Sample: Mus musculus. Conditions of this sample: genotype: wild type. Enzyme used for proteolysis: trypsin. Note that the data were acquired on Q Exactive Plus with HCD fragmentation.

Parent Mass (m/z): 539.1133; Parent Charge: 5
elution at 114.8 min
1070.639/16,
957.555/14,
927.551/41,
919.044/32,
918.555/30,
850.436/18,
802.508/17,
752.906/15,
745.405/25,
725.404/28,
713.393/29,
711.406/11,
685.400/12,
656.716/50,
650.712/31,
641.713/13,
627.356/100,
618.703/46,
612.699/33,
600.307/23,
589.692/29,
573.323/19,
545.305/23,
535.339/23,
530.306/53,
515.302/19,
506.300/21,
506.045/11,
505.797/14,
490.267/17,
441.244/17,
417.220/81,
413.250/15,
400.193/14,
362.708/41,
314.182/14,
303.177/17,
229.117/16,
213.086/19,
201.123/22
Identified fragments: 303.177 (y3 +GAR), 417.220 (y4 +N), 530.306 (y5 +L), 627.356 (y6 +P), 314.182 (y6^2), 362.708 (y7^2 +P), 600.307 (b5), 713.393 (b6 +L), 506.300 (b8^2 +K[+57.0215]I), 802.508 (b13^2), 535.339 (b13^3), 589.692 (b14^3 +Y), 927.551 (b15^2 +S), 618.703 (b15^3), 656.716 (b16^3 +N), 400.193 (y4-NH3), 441.244 (b7-NH3^2), 919.044 (b15-NH3^2), 685.400 (a6), 201.123 (internal VE-CO), 229.117 (internal VE)
Likeliest peptide: RVESQLK[+57.0215]ILIRPLYSNPPLNGAR (medium, 70%)
Measured neutral mass: 2690.530 Da